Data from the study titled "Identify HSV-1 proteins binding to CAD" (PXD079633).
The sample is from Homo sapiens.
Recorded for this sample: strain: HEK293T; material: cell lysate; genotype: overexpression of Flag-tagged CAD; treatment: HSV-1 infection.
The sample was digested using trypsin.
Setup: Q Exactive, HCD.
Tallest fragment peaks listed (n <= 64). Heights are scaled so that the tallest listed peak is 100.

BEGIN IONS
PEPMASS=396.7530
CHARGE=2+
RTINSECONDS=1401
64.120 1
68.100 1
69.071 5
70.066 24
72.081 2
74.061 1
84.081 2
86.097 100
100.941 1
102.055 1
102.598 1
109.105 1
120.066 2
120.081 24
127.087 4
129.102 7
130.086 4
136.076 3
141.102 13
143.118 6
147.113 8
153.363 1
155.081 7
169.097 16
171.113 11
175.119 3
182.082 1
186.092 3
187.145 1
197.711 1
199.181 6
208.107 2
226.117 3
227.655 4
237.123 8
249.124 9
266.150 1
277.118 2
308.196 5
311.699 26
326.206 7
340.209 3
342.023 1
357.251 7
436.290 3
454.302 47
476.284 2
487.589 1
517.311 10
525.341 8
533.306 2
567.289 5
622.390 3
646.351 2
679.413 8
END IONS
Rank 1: IGPAPPLK
How sure: 0.99
Modified residues: none
Elemental formula: C38H65N9O9
Monoisotopic mass: 791.4905 Da
Mass error: +1.2 ppm
Matched intensity: 75%
Bond coverage: 7 of 7
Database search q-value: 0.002
Source protein: Multifunctional protein CAD (CAD, P27708)
Location: 1443-1450
Precursor neutral mass: 791.491 Da
Cleavage: one end was not made by the enzyme
Peak identities:
| m/z | ion |
|---|---|
| 147.113 | y1+ +K |
| 357.251 | y3+ +PL |
| 454.302 | y4+ +P |
| 227.655 | y4++ |
| 525.341 | y5+ +A |
| 622.390 | y6+ +P |
| 311.699 | y6++ |
| 679.413 | y7+ +G |
| 340.209 | y7++ |
| 171.113 | b2+ +IG |
| 533.306 | b6+ |
| 129.102 | y1-H2O+ |
| 130.086 | y1-NH3+ |
| 436.290 | y4-H2O+ |
| 143.118 | a2+ |
| 127.087 | int GP-CO |
| 141.102 | int PA-CO |
| 155.081 | int GP |
| 169.097 | int PA |
| 226.117 | int GPA |
| 266.150 | int PAP |
| 308.196 | int PPL |
| 476.284 | int PAPPL |
| 70.066 | Imm-P |
| 84.081 | Imm-K-NH3 |
| 86.097 | Imm-L/I |